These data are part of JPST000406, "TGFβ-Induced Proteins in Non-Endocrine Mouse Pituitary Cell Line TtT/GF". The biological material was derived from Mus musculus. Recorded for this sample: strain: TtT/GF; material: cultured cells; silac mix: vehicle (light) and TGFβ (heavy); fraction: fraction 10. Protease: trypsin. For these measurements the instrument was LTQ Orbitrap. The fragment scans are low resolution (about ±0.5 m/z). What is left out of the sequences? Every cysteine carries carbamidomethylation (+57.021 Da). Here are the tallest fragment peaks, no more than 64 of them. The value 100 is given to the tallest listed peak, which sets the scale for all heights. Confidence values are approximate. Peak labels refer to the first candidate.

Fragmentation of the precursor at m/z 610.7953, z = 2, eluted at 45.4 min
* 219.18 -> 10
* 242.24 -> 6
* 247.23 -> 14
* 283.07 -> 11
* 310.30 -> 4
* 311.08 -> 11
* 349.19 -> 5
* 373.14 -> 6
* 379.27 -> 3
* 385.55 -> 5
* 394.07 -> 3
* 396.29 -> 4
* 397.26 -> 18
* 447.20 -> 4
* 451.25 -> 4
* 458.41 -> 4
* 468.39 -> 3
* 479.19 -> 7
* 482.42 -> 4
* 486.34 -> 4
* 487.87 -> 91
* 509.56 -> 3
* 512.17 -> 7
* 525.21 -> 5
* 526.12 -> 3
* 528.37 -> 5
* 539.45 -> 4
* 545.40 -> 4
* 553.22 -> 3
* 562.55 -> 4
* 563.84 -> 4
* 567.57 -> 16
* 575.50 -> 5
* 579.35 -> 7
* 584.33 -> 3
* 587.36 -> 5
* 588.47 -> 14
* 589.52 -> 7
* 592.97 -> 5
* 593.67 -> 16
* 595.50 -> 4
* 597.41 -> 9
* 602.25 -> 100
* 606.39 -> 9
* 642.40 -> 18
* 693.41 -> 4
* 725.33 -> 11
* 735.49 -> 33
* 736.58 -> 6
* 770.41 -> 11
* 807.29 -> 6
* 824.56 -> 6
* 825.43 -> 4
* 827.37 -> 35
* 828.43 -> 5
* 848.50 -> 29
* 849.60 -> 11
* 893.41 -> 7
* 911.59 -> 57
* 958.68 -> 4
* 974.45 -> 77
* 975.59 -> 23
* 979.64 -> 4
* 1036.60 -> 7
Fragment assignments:
219.18,a2
247.23,b2
310.30,y2
379.27,y3-H2O
397.26,y3
451.25,b4
487.87,y8²⁺
528.37,y4
579.35,b5
602.25,p-H2O²⁺
642.40,y5
693.41,b6
770.41,y6
824.56,b7
825.43,b7+i
827.37,y7
828.43,y7+i
893.41,b8-H2O
911.59,b8
974.45,y8
975.59,y8+i
Likeliest peptide: FVFGQNMSER[Label:13C(6)] - high
Modifications: a heavy SILAC label on R10
Molecular formula: C47[13C]6H79N15O16S
Precursor mass error: +0.8 ppm
Intensity explained: 61%
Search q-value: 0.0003
Source protein: Ran-binding protein 3 (Ranbp3, Q9CT10)
Species: Mus musculus
Observed mass: 1219.576 Da
Residues whose order the peaks leave open: F1-V2, E9-R10